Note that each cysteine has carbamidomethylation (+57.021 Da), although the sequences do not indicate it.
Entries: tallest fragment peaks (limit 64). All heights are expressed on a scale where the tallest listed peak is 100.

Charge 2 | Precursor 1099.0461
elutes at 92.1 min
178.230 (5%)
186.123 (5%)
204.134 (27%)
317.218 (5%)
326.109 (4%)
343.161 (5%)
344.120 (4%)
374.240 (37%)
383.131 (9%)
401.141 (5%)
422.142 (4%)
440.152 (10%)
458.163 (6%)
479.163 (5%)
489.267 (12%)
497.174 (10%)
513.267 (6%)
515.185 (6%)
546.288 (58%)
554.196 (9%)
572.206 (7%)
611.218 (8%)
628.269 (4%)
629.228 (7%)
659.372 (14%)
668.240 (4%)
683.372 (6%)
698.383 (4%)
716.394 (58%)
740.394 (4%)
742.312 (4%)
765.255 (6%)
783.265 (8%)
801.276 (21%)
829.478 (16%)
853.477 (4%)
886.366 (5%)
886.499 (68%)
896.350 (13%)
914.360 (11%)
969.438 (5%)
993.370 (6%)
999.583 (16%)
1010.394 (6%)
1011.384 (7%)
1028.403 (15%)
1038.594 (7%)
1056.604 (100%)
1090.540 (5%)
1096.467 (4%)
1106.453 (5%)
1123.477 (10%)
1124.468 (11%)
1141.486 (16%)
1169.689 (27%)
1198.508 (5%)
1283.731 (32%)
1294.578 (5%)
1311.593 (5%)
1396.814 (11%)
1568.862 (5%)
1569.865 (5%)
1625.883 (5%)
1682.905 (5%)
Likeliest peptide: GN(deam)GGGGGGGGGDINIGLGLGIGDGIGK
Probability correct: 90%
Modified residues: deamidation on N2
Precursor mass error: +0.3 ppm
Matched intensity: 91%
Cleavages seen: 20 of 26
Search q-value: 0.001
Neutral mass: 2196.078 Da
Peaks accounted for: 1056.604 -> y12 | 886.499 -> y10 | 546.288 -> y6 | 716.394 -> y8 | 374.240 -> y4 | 1283.731 -> y14 | 1169.689 -> y13 | 204.134 -> y2 | 801.276 -> b12 | 829.478 -> y9 | 1141.486 -> b15 | 999.583 -> y11 | 1028.403 -> b14 | 659.372 -> y7 | 896.350 -> b13-H2O | 489.267 -> y5 | 1396.814 -> y15 | 1124.468 -> b15-NH3 | 914.360 -> b13 | 440.152 -> b7-H2O | 497.174 -> b8-H2O | 1123.477 -> b15-H2O | 554.196 -> b9-H2O | 383.131 -> b6-H2O | 611.218 -> b10-H2O | 783.265 -> b12-H2O | 629.228 -> b10 | 1011.384 -> b14-NH3 | 572.206 -> b9 | 1038.594 -> y12-H2O | 515.185 -> b8 | 458.163 -> b7 | 1010.394 -> b14-H2O | 1569.865 -> y17 isotope | 886.366 -> a13 | 1625.883 -> y18 | 1090.540 -> precursor-NH3²⁺ | 317.218 -> y3 | 343.161 -> int. DIN | 1682.905 -> y19 | 1311.593 -> b17 | 1198.508 -> b16 | 1568.862 -> y17 | 186.123 -> y2-H2O | 401.141 -> b6 | 326.109 -> b5-H2O | 344.120 -> b5 | 668.240 -> b11-H2O | 698.383 -> y8-H2O

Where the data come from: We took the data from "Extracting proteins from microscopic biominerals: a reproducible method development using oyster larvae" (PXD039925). Sample: Magallana hongkongensis. Recorded for this sample: material: larval shell; time: larva. Digestion: trypsin. The instrument was Orbitrap Fusion Lumos, and the fragmentation method was HCD.